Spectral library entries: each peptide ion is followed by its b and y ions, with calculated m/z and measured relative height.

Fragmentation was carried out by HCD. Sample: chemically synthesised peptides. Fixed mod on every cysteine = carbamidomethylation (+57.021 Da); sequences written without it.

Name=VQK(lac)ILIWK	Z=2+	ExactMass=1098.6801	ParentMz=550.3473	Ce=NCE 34
mz | RA | label
---: | ---: | ---:
333.192 | 1.000 | y2
872.560 | 0.908 | y6
672.444 | 0.508 | y5
147.113 | 0.464 | y1
559.360 | 0.446 | y4
228.134 | 0.394 | b2
428.250 | 0.381 | b3
446.276 | 0.360 | y3
1000.619 | 0.179 | y7
541.334 | 0.115 | b4
654.419 | 0.113 | b5
500.813 | 0.073 | y7 2+
END

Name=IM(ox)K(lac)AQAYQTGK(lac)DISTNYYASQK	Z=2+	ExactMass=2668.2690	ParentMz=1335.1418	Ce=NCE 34
mz | RA | label
---: | ---: | ---:
461.243 | 1.000 | b3
362.203 | 0.914 | y3
1061.490 | 0.895 | y9
433.241 | 0.779 | y4
596.304 | 0.676 | y5
532.280 | 0.664 | b4
759.367 | 0.581 | y6
873.410 | 0.480 | y7
974.458 | 0.451 | y8
1174.574 | 0.406 | y10
731.376 | 0.388 | b6
261.127 | 0.381 | b2
1647.786 | 0.354 | y14
660.339 | 0.343 | b5
1289.601 | 0.316 | y11
1546.738 | 0.250 | y13
147.113 | 0.200 | y1
END

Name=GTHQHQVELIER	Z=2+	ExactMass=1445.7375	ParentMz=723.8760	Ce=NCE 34
mz | RA | label
---: | ---: | ---:
1023.558 | 1.000 | y8
175.119 | 0.453 | y1
886.499 | 0.373 | y7
1151.617 | 0.350 | y9
424.194 | 0.220 | b4
758.441 | 0.218 | y6
296.135 | 0.209 | b3
644.841 | 0.183 | y10 2+
530.330 | 0.131 | y4
659.372 | 0.099 | y5
417.246 | 0.084 | y3
689.311 | 0.067 | b6
561.253 | 0.064 | b5
512.283 | 0.064 | y8 2+
304.162 | 0.056 | y2
917.422 | 0.054 | b8
695.365 | 0.043 | y11 2+
459.215 | 0.032 | b8 2+
1030.506 | 0.028 | b9
END

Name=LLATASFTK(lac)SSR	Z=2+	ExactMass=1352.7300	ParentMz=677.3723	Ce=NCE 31
mz | RA | label
---: | ---: | ---:
227.175 | 1.000 | b2
884.447 | 0.709 | y7
1127.569 | 0.682 | y10
955.484 | 0.479 | y8
1056.532 | 0.426 | y9
175.119 | 0.400 | y1
797.415 | 0.373 | y6
650.347 | 0.286 | y5
298.213 | 0.218 | b3
549.299 | 0.140 | y4
564.288 | 0.097 | y10 2+
399.260 | 0.093 | b4
349.183 | 0.091 | y3
1092.594 | 0.084 | b10
262.151 | 0.042 | y2
442.727 | 0.028 | y7 2+
1240.653 | 0.025 | y11
528.770 | 0.018 | y9 2+
590.316 | 0.008 | b11 2+
620.830 | 0.008 | y11 2+
557.329 | 0.006 | b6
END

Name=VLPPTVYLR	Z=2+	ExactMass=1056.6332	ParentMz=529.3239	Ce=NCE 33
mz | RA | label
---: | ---: | ---:
423.248 | 1.000 | y7 2+
748.435 | 0.416 | y6
845.488 | 0.370 | y7
374.721 | 0.321 | y6 2+
651.382 | 0.130 | y5
175.119 | 0.071 | y1
213.160 | 0.069 | b2
550.335 | 0.066 | y4
451.266 | 0.049 | y3
288.203 | 0.010 | y2
407.265 | 0.008 | b4
END

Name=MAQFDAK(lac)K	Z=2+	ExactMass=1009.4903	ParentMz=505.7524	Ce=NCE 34
mz | RA | label
---: | ---: | ---:
680.361 | 1.000 | y5
533.293 | 0.592 | y4
879.457 | 0.577 | y7
347.229 | 0.508 | y2
418.266 | 0.481 | y3
808.420 | 0.404 | y6
203.085 | 0.366 | b2
147.113 | 0.262 | y1
331.143 | 0.177 | b3
340.684 | 0.015 | y5 2+
404.714 | 0.014 | y6 2+
267.150 | 0.009 | y4 2+
END

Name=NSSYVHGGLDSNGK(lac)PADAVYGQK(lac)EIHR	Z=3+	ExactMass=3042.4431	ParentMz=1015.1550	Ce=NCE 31
mz | RA | label
---: | ---: | ---:
778.397 | 1.000 | y13 2+
1102.564 | 0.901 | y8
939.501 | 0.794 | y7
1555.786 | 0.667 | y13
1488.671 | 0.597 | b14
175.119 | 0.536 | y1
1247.109 | 0.296 | y22 2+
312.178 | 0.279 | y2
1272.670 | 0.275 | y10
636.838 | 0.256 | y10 2+
551.786 | 0.247 | y8 2+
1288.555 | 0.242 | b13
1201.632 | 0.212 | y9
554.305 | 0.202 | y4
1007.503 | 0.198 | y17 2+
425.262 | 0.196 | y3
745.326 | 0.195 | b7
754.421 | 0.190 | y5
1178.580 | 0.179 | y21 2+
470.254 | 0.173 | y7 2+
688.305 | 0.163 | b6
882.479 | 0.157 | y6
694.352 | 0.148 | y11 2+
202.082 | 0.138 | b2
601.320 | 0.132 | y9 2+
1030.459 | 0.127 | b10
1387.696 | 0.125 | y11
878.455 | 0.084 | y14 2+
452.178 | 0.081 | b4
886.398 | 0.079 | b17 2+
915.432 | 0.078 | b9
744.839 | 0.067 | b14 2+
1231.534 | 0.065 | b12
802.348 | 0.058 | b8
1458.734 | 0.052 | y12
1296.644 | 0.047 | y23 2+
644.781 | 0.046 | b13 2+
921.916 | 0.044 | b18 2+
289.114 | 0.042 | b3
971.451 | 0.042 | b19 2+
616.271 | 0.034 | b12 2+
1121.559 | 0.034 | y19 2+
1145.522 | 0.028 | b22 2+
1150.069 | 0.025 | y20 2+
373.167 | 0.023 | b7 2+
906.966 | 0.022 | y15 2+
551.246 | 0.018 | b5
729.870 | 0.018 | y12 2+
1366.644 | 0.017 | b25 2+
441.743 | 0.010 | y6 2+
793.366 | 0.010 | b15 2+
1812.924 | 0.009 | y15
1585.724 | 0.006 | b15
963.987 | 0.006 | y16 2+
377.714 | 0.005 | y5 2+
END

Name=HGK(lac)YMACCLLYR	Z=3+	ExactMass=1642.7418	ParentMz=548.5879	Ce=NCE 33
mz | RA | label
---: | ---: | ---:
558.267 | 1.000 | b4
451.266 | 0.749 | y3
689.308 | 0.714 | b5
564.350 | 0.690 | y4
760.345 | 0.583 | b6
338.182 | 0.433 | y2
395.204 | 0.396 | b3
175.119 | 0.356 | y1
380.676 | 0.169 | b6 2+
279.637 | 0.167 | b4 2+
345.157 | 0.150 | b5 2+
195.088 | 0.083 | b2
478.228 | 0.055 | y7 2+
198.106 | 0.038 | b3 2+
282.679 | 0.013 | y4 2+
226.137 | 0.010 | y3 2+
END

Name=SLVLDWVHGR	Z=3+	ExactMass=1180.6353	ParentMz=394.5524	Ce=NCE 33
mz | RA | label
---: | ---: | ---:
769.374 | 1.000 | y6
369.199 | 0.833 | y3
654.347 | 0.712 | y5
468.268 | 0.634 | y4
201.123 | 0.471 | b2
232.140 | 0.308 | y2
175.119 | 0.285 | y1
882.458 | 0.234 | y7
327.677 | 0.171 | y5 2+
385.191 | 0.120 | y6 2+
185.103 | 0.103 | y3 2+
441.733 | 0.075 | y7 2+
234.638 | 0.043 | y4 2+
END

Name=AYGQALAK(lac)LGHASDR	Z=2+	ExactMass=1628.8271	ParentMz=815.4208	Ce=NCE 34
mz | RA | label
---: | ---: | ---:
1026.533 | 1.000 | y9
1139.617 | 0.661 | y10
642.295 | 0.628 | y6
1210.654 | 0.568 | y11
955.496 | 0.566 | y8
755.379 | 0.548 | y7
235.108 | 0.282 | b2
1395.734 | 0.220 | y13
175.119 | 0.214 | y1
585.274 | 0.171 | y5
448.215 | 0.165 | y4
420.188 | 0.145 | b4
491.225 | 0.126 | b5
377.178 | 0.125 | y3
698.371 | 0.109 | y13 2+
605.831 | 0.067 | y11 2+
292.129 | 0.066 | b3
570.312 | 0.061 | y10 2+
513.770 | 0.053 | y9 2+
604.309 | 0.053 | b6
478.251 | 0.048 | y8 2+
1338.712 | 0.045 | y12
875.462 | 0.043 | b8
290.146 | 0.038 | y2
675.346 | 0.036 | b7
1182.627 | 0.031 | b11
779.902 | 0.028 | y14 2+
1455.723 | 0.022 | b14
1253.664 | 0.020 | b12
669.860 | 0.016 | y12 2+
1045.568 | 0.008 | b10
438.235 | 0.007 | b8 2+
END

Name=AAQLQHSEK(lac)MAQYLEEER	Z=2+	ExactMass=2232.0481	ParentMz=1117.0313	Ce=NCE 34
mz | RA | label
---: | ---: | ---:
271.140 | 1.000 | b3
1584.721 | 0.954 | y12
1037.490 | 0.561 | y8
1721.780 | 0.529 | y13
1168.530 | 0.523 | y9
175.119 | 0.438 | y1
1368.646 | 0.434 | y10
1497.689 | 0.337 | y11
384.224 | 0.318 | b4
838.394 | 0.306 | y6
304.162 | 0.294 | y2
433.204 | 0.259 | y3
861.394 | 0.239 | y13 2+
649.342 | 0.219 | b6
675.331 | 0.209 | y5
562.247 | 0.207 | y4
966.453 | 0.199 | y7
1065.532 | 0.169 | b9
143.081 | 0.160 | b2
1849.839 | 0.141 | y14
1196.573 | 0.131 | b10
865.416 | 0.130 | b8
512.283 | 0.112 | b5
736.374 | 0.104 | b7
1395.669 | 0.077 | b12
1267.610 | 0.075 | b11
981.965 | 0.063 | y15 2+
1962.923 | 0.045 | y15
634.309 | 0.045 | b11 2+
136.074 | 0.039 | imm. Y
END

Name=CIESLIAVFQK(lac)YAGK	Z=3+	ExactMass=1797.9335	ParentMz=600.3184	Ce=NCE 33
mz | RA | label
---: | ---: | ---:
913.478 | 1.000 | y7
638.351 | 0.665 | y5
438.235 | 0.494 | y4
766.409 | 0.480 | y6
204.134 | 0.380 | y2
275.171 | 0.328 | y3
1012.546 | 0.230 | y8
1083.583 | 0.155 | y9
457.243 | 0.129 | y7 2+
147.113 | 0.098 | y1
603.281 | 0.052 | b5
383.708 | 0.021 | y6 2+
506.777 | 0.020 | y8 2+
787.402 | 0.015 | b7
END